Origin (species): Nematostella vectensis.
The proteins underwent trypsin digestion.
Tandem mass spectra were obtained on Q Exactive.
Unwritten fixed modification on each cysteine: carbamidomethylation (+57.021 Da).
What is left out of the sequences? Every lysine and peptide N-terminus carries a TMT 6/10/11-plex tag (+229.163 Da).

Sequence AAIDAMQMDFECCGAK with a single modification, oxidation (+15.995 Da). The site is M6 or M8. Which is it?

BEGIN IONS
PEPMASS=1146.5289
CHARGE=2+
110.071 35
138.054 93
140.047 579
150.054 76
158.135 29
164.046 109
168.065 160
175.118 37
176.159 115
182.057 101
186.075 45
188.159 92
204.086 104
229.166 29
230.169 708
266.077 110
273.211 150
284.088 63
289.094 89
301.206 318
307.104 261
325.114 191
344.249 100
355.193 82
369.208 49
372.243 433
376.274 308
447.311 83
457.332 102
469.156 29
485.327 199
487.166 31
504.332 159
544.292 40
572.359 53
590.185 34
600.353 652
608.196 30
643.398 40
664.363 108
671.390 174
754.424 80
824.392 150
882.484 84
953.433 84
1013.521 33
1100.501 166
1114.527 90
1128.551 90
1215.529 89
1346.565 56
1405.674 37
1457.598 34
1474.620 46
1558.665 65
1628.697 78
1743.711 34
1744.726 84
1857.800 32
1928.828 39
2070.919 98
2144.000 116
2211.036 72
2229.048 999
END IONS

The peptide is AAIDAM(+15.99)QMDFECCGAK, with the modification on M6. For y9 at 1346.565 and y10 at 1474.620, M6 gives a match and placement on M8 gives none.

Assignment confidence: confident, 99%
Ion assignments:
intact tag	230.17
a1	273.21
internal CGA	289.09
b1	301.21
a2	344.25
b2	372.24
y1	376.27
y2	447.31
a3	457.33
b3	485.33
y3	504.33
a4	572.36
b4	600.35
a5	643.40
y4	664.36
b5	671.39
b6-CH4SO	754.42
y5	824.39
b7-CH4SO	882.48
y6	953.43
b8-CH4SO	1013.52
y7	1100.50
parent-CH4SO 2+	1114.53
b9-CH4SO	1128.55
y8	1215.53
y9	1346.57
y10-NH3	1457.60
y10	1474.62
b12	1628.70